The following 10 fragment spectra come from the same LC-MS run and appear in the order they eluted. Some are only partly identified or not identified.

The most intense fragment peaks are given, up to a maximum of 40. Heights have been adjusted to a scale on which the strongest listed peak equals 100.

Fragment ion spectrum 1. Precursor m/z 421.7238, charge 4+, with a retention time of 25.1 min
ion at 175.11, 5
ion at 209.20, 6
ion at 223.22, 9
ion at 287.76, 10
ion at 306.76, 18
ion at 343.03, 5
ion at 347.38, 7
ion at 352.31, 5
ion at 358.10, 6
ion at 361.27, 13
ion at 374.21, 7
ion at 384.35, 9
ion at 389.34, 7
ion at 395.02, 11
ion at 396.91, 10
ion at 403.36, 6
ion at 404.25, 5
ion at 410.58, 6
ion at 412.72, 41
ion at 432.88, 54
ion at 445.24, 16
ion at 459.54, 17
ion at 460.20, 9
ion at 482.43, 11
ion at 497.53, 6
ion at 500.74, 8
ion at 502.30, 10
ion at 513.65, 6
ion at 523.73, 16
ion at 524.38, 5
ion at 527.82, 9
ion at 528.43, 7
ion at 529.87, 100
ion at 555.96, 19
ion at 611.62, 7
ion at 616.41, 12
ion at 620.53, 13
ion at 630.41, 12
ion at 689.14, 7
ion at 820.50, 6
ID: PPLHEFVPHQQQAR - secure
Modifications: none
Matched intensity: 64%
Fragment matches:
ion at 175.11, 5 y1
ion at 209.20, 6 n/a
ion at 223.22, 9 b4^2+
ion at 287.76, 10 b5^2+
ion at 306.76, 18 n/a
ion at 343.03, 5 n/a
ion at 347.38, 7 n/a
ion at 352.31, 5 n/a
ion at 358.10, 6 n/a
ion at 361.27, 13 b6^2+
ion at 374.21, 7 y3
ion at 384.35, 9 y6^2+
ion at 389.34, 7 n/a
ion at 395.02, 11 b10^3+
ion at 396.91, 10 n/a
ion at 403.36, 6 n/a
ion at 404.25, 5 n/a
ion at 410.58, 6 b7^2+
ion at 412.72, 41 n/a
ion at 432.88, 54 y7^2+
ion at 445.24, 16 b4
ion at 459.54, 17 b8^2+
ion at 460.20, 9 n/a
ion at 482.43, 11 y8^2+
ion at 497.53, 6 n/a
ion at 500.74, 8 n/a
ion at 502.30, 10 y4
ion at 513.65, 6 n/a
ion at 523.73, 16 n/a
ion at 524.38, 5 n/a
ion at 527.82, 9 b9^2+
ion at 528.43, 7 n/a
ion at 529.87, 100 y13^3+
ion at 555.96, 19 y9^2+
ion at 611.62, 7 n/a
ion at 616.41, 12 n/a
ion at 620.53, 13 y10^2+
ion at 630.41, 12 y5
ion at 689.14, 7 y11^2+
ion at 820.50, 6 b7

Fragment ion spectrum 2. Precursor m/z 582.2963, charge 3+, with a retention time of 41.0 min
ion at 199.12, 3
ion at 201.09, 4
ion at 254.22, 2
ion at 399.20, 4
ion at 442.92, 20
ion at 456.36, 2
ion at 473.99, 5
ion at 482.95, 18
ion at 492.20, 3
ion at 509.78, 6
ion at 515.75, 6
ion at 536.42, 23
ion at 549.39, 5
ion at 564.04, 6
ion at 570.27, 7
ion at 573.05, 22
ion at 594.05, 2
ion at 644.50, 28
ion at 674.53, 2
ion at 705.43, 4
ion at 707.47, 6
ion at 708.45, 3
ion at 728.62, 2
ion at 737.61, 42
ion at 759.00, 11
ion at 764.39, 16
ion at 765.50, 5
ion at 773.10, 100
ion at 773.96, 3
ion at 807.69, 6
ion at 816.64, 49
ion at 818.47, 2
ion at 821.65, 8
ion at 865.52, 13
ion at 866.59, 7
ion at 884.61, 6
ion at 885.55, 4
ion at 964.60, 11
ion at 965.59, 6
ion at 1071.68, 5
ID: ISAWTDPGVIN[Deamidated]GEKEK - probable
Modifications: deamidation on N11
Matched intensity: 56%
Fragment matches:
ion at 199.12, 3 n/a
ion at 201.09, 4 b2
ion at 254.22, 2 b3-18
ion at 399.20, 4 n/a
ion at 442.92, 20 n/a
ion at 456.36, 2 n/a
ion at 473.99, 5 n/a
ion at 482.95, 18 n/a
ion at 492.20, 3 n/a
ion at 509.78, 6 n/a
ion at 515.75, 6 y14^3+
ion at 536.42, 23 y10^2+
ion at 549.39, 5 n/a
ion at 564.04, 6 n/a
ion at 570.27, 7 n/a
ion at 573.05, 22 n/a
ion at 594.05, 2 y11^2+
ion at 644.50, 28 y12^2+
ion at 674.53, 2 n/a
ion at 705.43, 4 y6
ion at 707.47, 6 n/a
ion at 708.45, 3 n/a
ion at 728.62, 2 n/a
ion at 737.61, 42 y13^2+
ion at 759.00, 11 n/a
ion at 764.39, 16 n/a
ion at 765.50, 5 n/a
ion at 773.10, 100 y14^2+
ion at 773.96, 3 n/a
ion at 807.69, 6 n/a
ion at 816.64, 49 y15^2+
ion at 818.47, 2 y7
ion at 821.65, 8 n/a
ion at 865.52, 13 n/a
ion at 866.59, 7 n/a
ion at 884.61, 6 n/a
ion at 885.55, 4 n/a
ion at 964.60, 11 n/a
ion at 965.59, 6 n/a
ion at 1071.68, 5 y10

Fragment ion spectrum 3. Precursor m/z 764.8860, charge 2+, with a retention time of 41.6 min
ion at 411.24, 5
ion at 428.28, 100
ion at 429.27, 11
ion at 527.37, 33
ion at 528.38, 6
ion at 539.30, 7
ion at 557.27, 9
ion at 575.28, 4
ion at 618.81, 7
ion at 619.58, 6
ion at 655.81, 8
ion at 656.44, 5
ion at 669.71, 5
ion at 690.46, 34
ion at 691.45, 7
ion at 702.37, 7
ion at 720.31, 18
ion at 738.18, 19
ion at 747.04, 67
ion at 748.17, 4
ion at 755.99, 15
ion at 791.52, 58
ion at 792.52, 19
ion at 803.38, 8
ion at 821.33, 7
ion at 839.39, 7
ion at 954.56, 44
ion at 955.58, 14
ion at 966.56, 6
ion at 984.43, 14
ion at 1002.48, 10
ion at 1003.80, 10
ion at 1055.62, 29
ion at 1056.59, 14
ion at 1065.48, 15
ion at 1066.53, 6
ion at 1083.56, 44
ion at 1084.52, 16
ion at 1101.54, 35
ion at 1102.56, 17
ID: LSN[Deamidated]GTTYTYVPGVR - probable
Modifications: deamidation on N3
Matched intensity: 74%
Fragment matches:
ion at 411.24, 5 y4-17
ion at 428.28, 100 y4
ion at 429.27, 11 y4 isotope
ion at 527.37, 33 y5
ion at 528.38, 6 n/a
ion at 539.30, 7 n/a
ion at 557.27, 9 b6-18
ion at 575.28, 4 b6
ion at 618.81, 7 n/a
ion at 619.58, 6 n/a
ion at 655.81, 8 y12-18^2+
ion at 656.44, 5 n/a
ion at 669.71, 5 n/a
ion at 690.46, 34 y6
ion at 691.45, 7 y6 isotope
ion at 702.37, 7 n/a
ion at 720.31, 18 b7-18
ion at 738.18, 19 n/a
ion at 747.04, 67 n/a
ion at 748.17, 4 n/a
ion at 755.99, 15 precursor-18^2+
ion at 791.52, 58 y7
ion at 792.52, 19 y7 isotope
ion at 803.38, 8 n/a
ion at 821.33, 7 b8-18
ion at 839.39, 7 b8
ion at 954.56, 44 y8
ion at 955.58, 14 y8 isotope
ion at 966.56, 6 n/a
ion at 984.43, 14 b9-18
ion at 1002.48, 10 b9
ion at 1003.80, 10 n/a
ion at 1055.62, 29 y9
ion at 1056.59, 14 y9 isotope
ion at 1065.48, 15 n/a
ion at 1066.53, 6 n/a
ion at 1083.56, 44 b10-18
ion at 1084.52, 16 n/a
ion at 1101.54, 35 b10
ion at 1102.56, 17 b10 isotope

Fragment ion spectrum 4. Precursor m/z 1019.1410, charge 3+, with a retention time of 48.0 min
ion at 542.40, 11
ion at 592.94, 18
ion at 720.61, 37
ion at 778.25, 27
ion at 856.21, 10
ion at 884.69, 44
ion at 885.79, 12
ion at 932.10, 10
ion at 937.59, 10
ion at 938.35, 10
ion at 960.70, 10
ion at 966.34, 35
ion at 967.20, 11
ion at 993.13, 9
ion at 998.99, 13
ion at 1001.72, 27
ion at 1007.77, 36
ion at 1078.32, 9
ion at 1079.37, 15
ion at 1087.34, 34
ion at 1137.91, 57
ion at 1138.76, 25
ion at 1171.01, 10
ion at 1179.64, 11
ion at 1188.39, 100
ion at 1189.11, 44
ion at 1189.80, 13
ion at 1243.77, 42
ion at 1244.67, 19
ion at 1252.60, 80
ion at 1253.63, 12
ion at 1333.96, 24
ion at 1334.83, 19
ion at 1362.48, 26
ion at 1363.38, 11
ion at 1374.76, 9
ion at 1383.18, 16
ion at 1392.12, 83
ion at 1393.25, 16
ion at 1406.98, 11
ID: TGSSGYQTTQNYGGVN[Deamidated]GVVTPDRYYDVR - probable
Modifications: deamidation on N16
Matched intensity: 41%
Fragment matches:
ion at 542.40, 11 y8^2+
ion at 592.94, 18 y9^2+
ion at 720.61, 37 y12^2+
ion at 778.25, 27 n/a
ion at 856.21, 10 y15^2+
ion at 884.69, 44 y16^2+
ion at 885.79, 12 n/a
ion at 932.10, 10 n/a
ion at 937.59, 10 y25^3+
ion at 938.35, 10 n/a
ion at 960.70, 10 n/a
ion at 966.34, 35 y17^2+
ion at 967.20, 11 n/a
ion at 993.13, 9 n/a
ion at 998.99, 13 n/a
ion at 1001.72, 27 n/a
ion at 1007.77, 36 n/a
ion at 1078.32, 9 n/a
ion at 1079.37, 15 n/a
ion at 1087.34, 34 y19^2+
ion at 1137.91, 57 y20^2+
ion at 1138.76, 25 n/a
ion at 1171.01, 10 b23^2+
ion at 1179.64, 11 n/a
ion at 1188.39, 100 y21^2+
ion at 1189.11, 44 n/a
ion at 1189.80, 13 n/a
ion at 1243.77, 42 n/a
ion at 1244.67, 19 n/a
ion at 1252.60, 80 n/a
ion at 1253.63, 12 n/a
ion at 1333.96, 24 y23^2+ or b25^2+
ion at 1334.83, 19 n/a
ion at 1362.48, 26 y24^2+
ion at 1363.38, 11 n/a
ion at 1374.76, 9 n/a
ion at 1383.18, 16 n/a
ion at 1392.12, 83 n/a
ion at 1393.25, 16 n/a
ion at 1406.98, 11 n/a

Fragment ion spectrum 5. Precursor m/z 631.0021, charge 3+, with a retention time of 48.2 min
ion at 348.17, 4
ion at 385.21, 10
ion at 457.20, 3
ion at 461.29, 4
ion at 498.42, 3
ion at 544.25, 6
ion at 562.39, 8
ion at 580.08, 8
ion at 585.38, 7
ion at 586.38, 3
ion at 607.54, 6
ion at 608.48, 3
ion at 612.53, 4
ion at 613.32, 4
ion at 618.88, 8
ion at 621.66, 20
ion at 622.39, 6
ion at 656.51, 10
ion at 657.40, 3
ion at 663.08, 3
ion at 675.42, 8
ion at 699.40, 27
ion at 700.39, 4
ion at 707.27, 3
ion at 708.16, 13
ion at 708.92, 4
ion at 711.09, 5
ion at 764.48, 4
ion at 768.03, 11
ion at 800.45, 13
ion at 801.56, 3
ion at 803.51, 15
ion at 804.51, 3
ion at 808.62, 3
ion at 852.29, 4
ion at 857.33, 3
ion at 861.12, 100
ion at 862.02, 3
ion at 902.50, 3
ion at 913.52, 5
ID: AVDANAITVN[Deamidated]NKVYELR - favoured / AVDANAITVNN[Deamidated]KVYELR - outside chance
Same sequence; the site is what is uncertain.
Fragment matches (first sequence):
ion at 348.17, 4 n/a
ion at 385.21, 10 n/a
ion at 457.20, 3 n/a
ion at 461.29, 4 n/a
ion at 498.42, 3 n/a
ion at 544.25, 6 n/a
ion at 562.39, 8 y4-18
ion at 580.08, 8 y4
ion at 585.38, 7 n/a
ion at 586.38, 3 n/a
ion at 607.54, 6 n/a
ion at 608.48, 3 n/a
ion at 612.53, 4 n/a
ion at 613.32, 4 n/a
ion at 618.88, 8 y10^2+
ion at 621.66, 20 n/a
ion at 622.39, 6 n/a
ion at 656.51, 10 b13^2+
ion at 657.40, 3 n/a
ion at 663.08, 3 n/a
ion at 675.42, 8 y11^2+
ion at 699.40, 27 n/a
ion at 700.39, 4 n/a
ion at 707.27, 3 n/a
ion at 708.16, 13 n/a
ion at 708.92, 4 n/a
ion at 711.09, 5 y12^2+
ion at 764.48, 4 n/a
ion at 768.03, 11 y13^2+
ion at 800.45, 13 n/a
ion at 801.56, 3 n/a
ion at 803.51, 15 y14^2+
ion at 804.51, 3 n/a
ion at 808.62, 3 n/a
ion at 852.29, 4 n/a
ion at 857.33, 3 n/a
ion at 861.12, 100 y15^2+
ion at 862.02, 3 n/a
ion at 902.50, 3 n/a
ion at 913.52, 5 n/a

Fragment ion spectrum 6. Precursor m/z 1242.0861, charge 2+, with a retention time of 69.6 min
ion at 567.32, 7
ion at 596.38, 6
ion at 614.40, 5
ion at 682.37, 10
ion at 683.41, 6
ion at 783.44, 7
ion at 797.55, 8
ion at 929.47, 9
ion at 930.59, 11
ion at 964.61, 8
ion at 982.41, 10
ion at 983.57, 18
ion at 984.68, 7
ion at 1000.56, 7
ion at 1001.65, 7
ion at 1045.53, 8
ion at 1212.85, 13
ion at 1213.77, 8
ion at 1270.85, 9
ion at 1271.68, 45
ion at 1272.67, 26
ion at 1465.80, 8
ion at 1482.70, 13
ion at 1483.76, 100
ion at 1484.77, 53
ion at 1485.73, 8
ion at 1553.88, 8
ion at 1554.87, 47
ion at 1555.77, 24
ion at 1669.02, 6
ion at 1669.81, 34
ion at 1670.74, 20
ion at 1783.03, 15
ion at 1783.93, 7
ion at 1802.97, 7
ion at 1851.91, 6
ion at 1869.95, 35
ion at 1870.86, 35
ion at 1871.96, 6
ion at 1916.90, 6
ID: WLNTVSLDAPDPEDFTN[Deamidated]GTYVK - secure
Modifications: deamidation on N17
Matched intensity: 88%
Fragment matches:
ion at 567.32, 7 y5
ion at 596.38, 6 b5-18
ion at 614.40, 5 b5
ion at 682.37, 10 y6
ion at 683.41, 6 n/a
ion at 783.44, 7 y7
ion at 797.55, 8 b7-17
ion at 929.47, 9 b8
ion at 930.59, 11 y8
ion at 964.61, 8 n/a
ion at 982.41, 10 b9-18
ion at 983.57, 18 b9-17
ion at 984.68, 7 b9-17 isotope
ion at 1000.56, 7 b9
ion at 1001.65, 7 n/a
ion at 1045.53, 8 y9
ion at 1212.85, 13 b11
ion at 1213.77, 8 b11 isotope
ion at 1270.85, 9 n/a
ion at 1271.68, 45 y11
ion at 1272.67, 26 y11 isotope
ion at 1465.80, 8 y13-18
ion at 1482.70, 13 n/a
ion at 1483.76, 100 y13
ion at 1484.77, 53 y13 isotope
ion at 1485.73, 8 n/a
ion at 1553.88, 8 b14
ion at 1554.87, 47 y14
ion at 1555.77, 24 y14 isotope
ion at 1669.02, 6 n/a
ion at 1669.81, 34 y15
ion at 1670.74, 20 y15 isotope
ion at 1783.03, 15 y16
ion at 1783.93, 7 n/a
ion at 1802.97, 7 n/a
ion at 1851.91, 6 y17-18
ion at 1869.95, 35 y17
ion at 1870.86, 35 y17 isotope
ion at 1871.96, 6 n/a
ion at 1916.90, 6 b17

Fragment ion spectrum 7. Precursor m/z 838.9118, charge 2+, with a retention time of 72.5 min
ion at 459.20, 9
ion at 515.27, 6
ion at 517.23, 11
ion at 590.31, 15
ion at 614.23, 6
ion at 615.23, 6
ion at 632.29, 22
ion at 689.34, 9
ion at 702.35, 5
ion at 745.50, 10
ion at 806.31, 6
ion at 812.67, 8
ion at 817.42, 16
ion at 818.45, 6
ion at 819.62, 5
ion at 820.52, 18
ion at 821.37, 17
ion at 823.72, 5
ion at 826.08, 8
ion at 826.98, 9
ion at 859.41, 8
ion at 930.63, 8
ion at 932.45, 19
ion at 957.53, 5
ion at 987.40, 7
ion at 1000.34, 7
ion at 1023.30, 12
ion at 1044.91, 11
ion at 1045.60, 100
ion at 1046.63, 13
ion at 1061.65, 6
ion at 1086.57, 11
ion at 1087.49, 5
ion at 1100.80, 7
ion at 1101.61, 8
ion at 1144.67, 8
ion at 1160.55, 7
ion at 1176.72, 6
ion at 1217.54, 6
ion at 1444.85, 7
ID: GEEALDMLQVMNIGR via the M+1 peak - secure
Modifications: none
Matched intensity: 29%
Fragment matches:
ion at 459.20, 9 y4
ion at 515.27, 6 n/a
ion at 517.23, 11 n/a
ion at 590.31, 15 y5
ion at 614.23, 6 n/a
ion at 615.23, 6 b6
ion at 632.29, 22 n/a
ion at 689.34, 9 y6
ion at 702.35, 5 n/a
ion at 745.50, 10 y13^2+
ion at 806.31, 6 n/a
ion at 812.67, 8 n/a
ion at 817.42, 16 y7
ion at 818.45, 6 y7 isotope
ion at 819.62, 5 n/a
ion at 820.52, 18 n/a
ion at 821.37, 17 n/a
ion at 823.72, 5 n/a
ion at 826.08, 8 n/a
ion at 826.98, 9 n/a
ion at 859.41, 8 b8
ion at 930.63, 8 y8
ion at 932.45, 19 n/a
ion at 957.53, 5 n/a
ion at 987.40, 7 b9
ion at 1000.34, 7 n/a
ion at 1023.30, 12 n/a
ion at 1044.91, 11 n/a
ion at 1045.60, 100 n/a
ion at 1046.63, 13 n/a
ion at 1061.65, 6 y9
ion at 1086.57, 11 b10
ion at 1087.49, 5 b10 isotope
ion at 1100.80, 7 n/a
ion at 1101.61, 8 n/a
ion at 1144.67, 8 n/a
ion at 1160.55, 7 n/a
ion at 1176.72, 6 y10
ion at 1217.54, 6 b11
ion at 1444.85, 7 b13

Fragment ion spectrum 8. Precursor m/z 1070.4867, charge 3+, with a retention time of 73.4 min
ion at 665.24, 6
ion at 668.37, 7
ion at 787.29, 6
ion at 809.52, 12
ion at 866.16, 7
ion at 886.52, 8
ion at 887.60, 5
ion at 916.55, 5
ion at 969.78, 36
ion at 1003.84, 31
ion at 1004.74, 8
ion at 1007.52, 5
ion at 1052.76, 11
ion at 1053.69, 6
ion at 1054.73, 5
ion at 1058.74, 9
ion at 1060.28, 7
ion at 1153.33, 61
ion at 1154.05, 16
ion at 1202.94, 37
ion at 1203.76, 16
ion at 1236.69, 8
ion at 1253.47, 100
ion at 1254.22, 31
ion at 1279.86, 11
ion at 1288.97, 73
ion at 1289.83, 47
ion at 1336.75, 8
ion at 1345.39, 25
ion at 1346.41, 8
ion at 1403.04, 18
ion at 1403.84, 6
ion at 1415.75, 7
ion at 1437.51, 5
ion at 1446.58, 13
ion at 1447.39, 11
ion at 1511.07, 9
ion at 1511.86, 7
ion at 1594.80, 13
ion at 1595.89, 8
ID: STESDLATVDAIFQ[Deamidated]ISDSPESVEEGEMHGK - favoured / STESDLATVDAIFQISDSPESVEEGEMHGK via the M+1 peak - outside chance
Either deamidation, or the instrument picked a heavier isotope.
Fragment matches (first sequence):
ion at 665.24, 6 n/a
ion at 668.37, 7 n/a
ion at 787.29, 6 n/a
ion at 809.52, 12 y15^2+
ion at 866.16, 7 y16^2+
ion at 886.52, 8 b9-18
ion at 887.60, 5 b9-18 isotope
ion at 916.55, 5 y8
ion at 969.78, 36 n/a
ion at 1003.84, 31 y18^2+
ion at 1004.74, 8 n/a
ion at 1007.52, 5 n/a
ion at 1052.76, 11 n/a
ion at 1053.69, 6 n/a
ion at 1054.73, 5 n/a
ion at 1058.74, 9 n/a
ion at 1060.28, 7 y19^2+
ion at 1153.33, 61 y21^2+
ion at 1154.05, 16 n/a
ion at 1202.94, 37 y22^2+
ion at 1203.76, 16 n/a
ion at 1236.69, 8 n/a
ion at 1253.47, 100 y23^2+
ion at 1254.22, 31 n/a
ion at 1279.86, 11 n/a
ion at 1288.97, 73 y24^2+
ion at 1289.83, 47 n/a
ion at 1336.75, 8 y25-18^2+
ion at 1345.39, 25 y25^2+
ion at 1346.41, 8 n/a
ion at 1403.04, 18 y26^2+
ion at 1403.84, 6 n/a
ion at 1415.75, 7 y13
ion at 1437.51, 5 n/a
ion at 1446.58, 13 y27^2+
ion at 1447.39, 11 n/a
ion at 1511.07, 9 y28^2+
ion at 1511.86, 7 n/a
ion at 1594.80, 13 n/a
ion at 1595.89, 8 n/a

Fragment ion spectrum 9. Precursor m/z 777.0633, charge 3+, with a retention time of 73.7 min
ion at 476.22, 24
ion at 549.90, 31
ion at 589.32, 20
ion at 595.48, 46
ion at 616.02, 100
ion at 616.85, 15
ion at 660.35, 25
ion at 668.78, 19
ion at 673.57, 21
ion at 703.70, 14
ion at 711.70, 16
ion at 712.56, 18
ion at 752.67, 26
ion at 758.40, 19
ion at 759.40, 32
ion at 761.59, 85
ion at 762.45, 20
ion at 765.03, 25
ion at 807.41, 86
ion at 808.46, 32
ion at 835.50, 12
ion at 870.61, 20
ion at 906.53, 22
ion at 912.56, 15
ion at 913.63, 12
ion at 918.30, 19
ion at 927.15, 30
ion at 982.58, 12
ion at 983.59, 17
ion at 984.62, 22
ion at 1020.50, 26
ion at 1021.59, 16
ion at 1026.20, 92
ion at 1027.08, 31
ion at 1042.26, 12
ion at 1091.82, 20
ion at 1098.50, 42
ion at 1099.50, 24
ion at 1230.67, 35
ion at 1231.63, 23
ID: MGHALTVAMADPLNVFAIDDVK via the M+1 peak - secure
Modifications: none
Matched intensity: 65%
Fragment matches:
ion at 476.22, 24 y4
ion at 549.90, 31 b11^2+
ion at 589.32, 20 y5
ion at 595.48, 46 n/a
ion at 616.02, 100 y11^2+
ion at 616.85, 15 n/a
ion at 660.35, 25 y6
ion at 668.78, 19 n/a
ion at 673.57, 21 y12^2+
ion at 703.70, 14 n/a
ion at 711.70, 16 b14^2+
ion at 712.56, 18 n/a
ion at 752.67, 26 n/a
ion at 758.40, 19 n/a
ion at 759.40, 32 n/a
ion at 761.59, 85 b15^2+
ion at 762.45, 20 n/a
ion at 765.03, 25 n/a
ion at 807.41, 86 y7
ion at 808.46, 32 y7 isotope
ion at 835.50, 12 n/a
ion at 870.61, 20 b17^2+
ion at 906.53, 22 y8
ion at 912.56, 15 b9
ion at 913.63, 12 n/a
ion at 918.30, 19 n/a
ion at 927.15, 30 b18^2+
ion at 982.58, 12 n/a
ion at 983.59, 17 b10
ion at 984.62, 22 b19^2+
ion at 1020.50, 26 y9
ion at 1021.59, 16 y9 isotope
ion at 1026.20, 92 n/a
ion at 1027.08, 31 n/a
ion at 1042.26, 12 b20^2+
ion at 1091.82, 20 b21^2+
ion at 1098.50, 42 b11
ion at 1099.50, 24 b11 isotope
ion at 1230.67, 35 y11
ion at 1231.63, 23 y11 isotope

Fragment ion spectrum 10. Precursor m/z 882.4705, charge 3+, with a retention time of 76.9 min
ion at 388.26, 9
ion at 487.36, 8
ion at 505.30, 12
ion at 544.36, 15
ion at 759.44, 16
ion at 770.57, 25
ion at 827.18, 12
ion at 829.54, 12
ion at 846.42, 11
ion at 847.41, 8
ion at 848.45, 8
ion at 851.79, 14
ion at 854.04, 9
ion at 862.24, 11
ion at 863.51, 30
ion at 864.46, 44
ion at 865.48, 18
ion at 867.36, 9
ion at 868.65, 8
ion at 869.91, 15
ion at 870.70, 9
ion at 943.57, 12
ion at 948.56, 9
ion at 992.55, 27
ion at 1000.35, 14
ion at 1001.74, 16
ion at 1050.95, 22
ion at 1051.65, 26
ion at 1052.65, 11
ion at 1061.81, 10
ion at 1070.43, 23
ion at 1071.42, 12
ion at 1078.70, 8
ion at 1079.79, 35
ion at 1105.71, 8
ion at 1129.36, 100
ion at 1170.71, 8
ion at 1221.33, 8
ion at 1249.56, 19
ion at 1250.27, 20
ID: GMGEASLLPTAAAIANAIYDAVGVQIK via the M+1 peak - probable
Modifications: none
Matched intensity: 52%
Fragment matches:
ion at 388.26, 9 y3
ion at 487.36, 8 y4
ion at 505.30, 12 n/a
ion at 544.36, 15 y5
ion at 759.44, 16 b8
ion at 770.57, 25 b17^2+
ion at 827.18, 12 b18^2+
ion at 829.54, 12 y8
ion at 846.42, 11 n/a
ion at 847.41, 8 n/a
ion at 848.45, 8 n/a
ion at 851.79, 14 n/a
ion at 854.04, 9 n/a
ion at 862.24, 11 n/a
ion at 863.51, 30 n/a
ion at 864.46, 44 n/a
ion at 865.48, 18 n/a
ion at 867.36, 9 n/a
ion at 868.65, 8 n/a
ion at 869.91, 15 n/a
ion at 870.70, 9 n/a
ion at 943.57, 12 y19^2+
ion at 948.56, 9 n/a
ion at 992.55, 27 y9
ion at 1000.35, 14 y20^2+
ion at 1001.74, 16 b21^2+
ion at 1050.95, 22 b22^2+
ion at 1051.65, 26 n/a
ion at 1052.65, 11 n/a
ion at 1061.81, 10 n/a
ion at 1070.43, 23 n/a
ion at 1071.42, 12 n/a
ion at 1078.70, 8 n/a
ion at 1079.79, 35 b23^2+
ion at 1105.71, 8 y10
ion at 1129.36, 100 b24^2+
ion at 1170.71, 8 b13
ion at 1221.33, 8 n/a
ion at 1249.56, 19 b26^2+
ion at 1250.27, 20 n/a

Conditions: Recorded for this sample: run type: fraction series; organism: Methanosaeta and Candidatus Velamenicoccus archaeovorus (enrichment culture); material: cells; medium: methanogenic medium with limonene as carbon source; extract: 10 000 S pellet (10kS cells); fraction: gel slice 02. Enzyme used for proteolysis: trypsin. How were the spectra acquired? On LTQ Orbitrap Velos, using CID. Fragments were measured at unit resolution, so match them within 0.5 m/z.